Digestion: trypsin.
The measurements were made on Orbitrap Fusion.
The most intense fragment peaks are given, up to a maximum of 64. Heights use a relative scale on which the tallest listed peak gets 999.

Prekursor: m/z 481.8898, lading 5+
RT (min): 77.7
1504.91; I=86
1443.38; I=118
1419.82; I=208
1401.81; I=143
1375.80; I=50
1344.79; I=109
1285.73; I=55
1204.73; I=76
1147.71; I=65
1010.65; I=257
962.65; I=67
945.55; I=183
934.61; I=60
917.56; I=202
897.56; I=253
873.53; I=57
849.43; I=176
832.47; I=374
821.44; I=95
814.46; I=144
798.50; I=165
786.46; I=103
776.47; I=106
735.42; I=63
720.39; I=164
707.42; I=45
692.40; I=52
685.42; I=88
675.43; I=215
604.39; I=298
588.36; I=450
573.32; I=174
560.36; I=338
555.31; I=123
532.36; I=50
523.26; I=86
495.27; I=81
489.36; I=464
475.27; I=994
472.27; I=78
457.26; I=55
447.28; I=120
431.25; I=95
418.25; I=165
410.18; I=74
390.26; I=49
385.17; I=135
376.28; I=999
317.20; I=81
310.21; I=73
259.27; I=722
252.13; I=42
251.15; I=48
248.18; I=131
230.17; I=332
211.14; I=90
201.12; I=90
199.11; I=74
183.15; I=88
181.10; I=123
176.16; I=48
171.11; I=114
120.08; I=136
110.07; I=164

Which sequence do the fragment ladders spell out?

Precursor m/z 481.8898 at 5+ works out to 2404.413 Da neutral mass.

y series, C-terminal residue first, counted from water plus a proton (19.018):
y1 376.28: +357.26 = K(+229.16)
y2 489.36: +113.08 = L/I
y3 604.39: +115.03 = D
y4 675.43: +71.04 = A
y5 776.47: +101.04 = T
y6 873.53: +97.06 = P
From: last y ion; to: whole peptide (MH+); difference: 1531.89 = a gap, left open

With a proton (1.007) as the starting point, the b ladder from the N-terminus reads:
b1 317.20: +316.19 = S with the terminal +229.16
b2 418.25: +101.05 = T
b3 475.27: +57.02 = G
b4 588.36: +113.09 = L/I
b6 798.50: +210.14 = maybe L/I + P; order not shown
b7 897.56: +99.06 = V
b8 1010.65: +113.09 = L/I
b9 1147.71: +137.06 = H
b10 1204.73: +57.02 = G
b ion 1419.82: +215.09 = maybe N + T, or Q + S; order not shown

b 1419.82 plus y 873.53 differs from the neutral mass plus two protons by 113.08 = L/I

From these steps alone: (tmt)-STGL<gap 210.14>VLHG<gap 215.09>LPTADLK(tmt). Mass does not tell L from I, so L stands for either.

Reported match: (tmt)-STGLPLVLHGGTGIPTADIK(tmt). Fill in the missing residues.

210.14 = PL (calculated 210.137)
215.09 = GTG (calculated 215.091)
The peptide's calculated mass is 2404.410 Da.

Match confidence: confident, 99%
Assignments: y1 376.28, b3 475.27, y2 489.36, b4 588.36, a4 560.36, whole tag 230.17, y3 604.39, b8 1010.65, b7 897.56, y4 675.43, b13 1419.82, b2 418.25, b6 798.50, H immonium 110.07, b13-18 1401.81, internal PTAD 385.17, internal PT-18 181.10, a3 447.28, internal GL 171.11, b12-18 1344.79, y5 776.47, internal LP 211.14, internal LP-28 183.15, b1 317.20, b10 1204.73, internal PT 199.11, internal PLV 310.21, b9 1147.71, y6 873.53, b3-18 457.26, a2 390.26, internal LH 251.15